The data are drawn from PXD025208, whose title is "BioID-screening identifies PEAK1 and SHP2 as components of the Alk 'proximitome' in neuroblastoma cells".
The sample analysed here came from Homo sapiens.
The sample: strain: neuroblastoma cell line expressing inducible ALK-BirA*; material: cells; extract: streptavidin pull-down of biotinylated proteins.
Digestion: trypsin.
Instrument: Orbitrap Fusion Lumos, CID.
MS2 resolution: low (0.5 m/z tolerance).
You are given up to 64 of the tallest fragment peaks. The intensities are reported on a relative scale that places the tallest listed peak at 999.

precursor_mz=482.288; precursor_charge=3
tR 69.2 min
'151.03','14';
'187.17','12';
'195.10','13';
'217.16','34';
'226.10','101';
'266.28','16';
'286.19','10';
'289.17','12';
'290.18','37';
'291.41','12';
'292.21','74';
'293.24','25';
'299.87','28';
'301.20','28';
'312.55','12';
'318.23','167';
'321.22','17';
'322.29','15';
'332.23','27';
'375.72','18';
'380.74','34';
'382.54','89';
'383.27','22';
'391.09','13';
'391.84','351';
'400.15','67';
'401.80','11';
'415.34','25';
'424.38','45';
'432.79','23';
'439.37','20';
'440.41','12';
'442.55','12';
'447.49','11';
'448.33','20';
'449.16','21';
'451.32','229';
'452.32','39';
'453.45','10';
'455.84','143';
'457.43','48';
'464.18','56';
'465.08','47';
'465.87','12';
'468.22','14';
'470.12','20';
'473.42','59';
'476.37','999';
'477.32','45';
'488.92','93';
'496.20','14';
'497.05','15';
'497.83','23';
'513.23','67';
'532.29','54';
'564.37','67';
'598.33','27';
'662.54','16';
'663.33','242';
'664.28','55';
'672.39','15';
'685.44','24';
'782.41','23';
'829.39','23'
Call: [TMTpro]-VQMPSFK[TMTpro], probability 98%
Modified residues: a TMTpro tag on the N-terminus and a TMTpro tag on K7 | Matched intensity: 61% | Bond coverage: 5 of 6 | From protein: Protein AHNAK2 (AHNAK2, Q8IVF2) | Precursor neutral mass: 1443.842 Da
Ions assigned: {"y1++": 226.10, "b4++": 380.74, "y4++": 391.84, "b5++": 424.38, "y1": 451.32, "y1 isotope": 452.32, "y5++": 457.43, "precursor-H2O+++": 476.37, "b6-H2O++": 488.92, "b6++": 497.83, "b2": 532.29, "y2": 598.33, "b3": 663.33, "b3 isotope": 664.28, "y3": 685.44, "y4": 782.41, "b5-H2O": 829.39}